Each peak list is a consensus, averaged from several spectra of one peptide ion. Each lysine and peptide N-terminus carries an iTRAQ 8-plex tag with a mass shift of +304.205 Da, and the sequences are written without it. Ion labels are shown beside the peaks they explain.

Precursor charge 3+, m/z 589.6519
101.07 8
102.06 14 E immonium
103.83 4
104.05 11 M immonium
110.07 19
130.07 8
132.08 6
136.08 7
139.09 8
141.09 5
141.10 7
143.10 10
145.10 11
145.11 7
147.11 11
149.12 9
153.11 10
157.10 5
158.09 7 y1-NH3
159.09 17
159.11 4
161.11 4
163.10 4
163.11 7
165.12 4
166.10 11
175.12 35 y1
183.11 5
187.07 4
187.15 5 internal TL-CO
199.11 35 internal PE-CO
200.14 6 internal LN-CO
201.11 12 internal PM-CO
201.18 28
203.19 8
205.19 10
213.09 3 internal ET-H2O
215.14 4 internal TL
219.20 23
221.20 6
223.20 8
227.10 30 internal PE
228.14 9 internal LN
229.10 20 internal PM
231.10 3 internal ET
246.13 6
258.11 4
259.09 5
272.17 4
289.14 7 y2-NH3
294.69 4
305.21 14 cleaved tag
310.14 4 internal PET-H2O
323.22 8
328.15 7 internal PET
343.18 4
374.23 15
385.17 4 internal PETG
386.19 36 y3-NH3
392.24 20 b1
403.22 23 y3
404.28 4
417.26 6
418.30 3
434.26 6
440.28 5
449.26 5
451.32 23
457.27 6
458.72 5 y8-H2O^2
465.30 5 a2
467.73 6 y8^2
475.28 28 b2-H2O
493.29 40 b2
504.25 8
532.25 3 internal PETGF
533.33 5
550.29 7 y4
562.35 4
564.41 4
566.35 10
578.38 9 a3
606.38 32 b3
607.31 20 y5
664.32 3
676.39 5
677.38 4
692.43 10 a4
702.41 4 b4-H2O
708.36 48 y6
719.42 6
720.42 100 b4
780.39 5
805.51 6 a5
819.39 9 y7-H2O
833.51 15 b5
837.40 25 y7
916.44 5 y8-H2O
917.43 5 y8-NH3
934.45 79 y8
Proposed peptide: STLNLPETGFPMR, near certain, 99%
Modifications: only the fixed ones
Backbone bonds with an ion: 11 of 12
From protein: Isoleucine--tRNA ligase (ileS, P00956)
Organism: Escherichia coli

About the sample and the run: Sample species: Escherichia coli. Peptide fragmentation: HCD.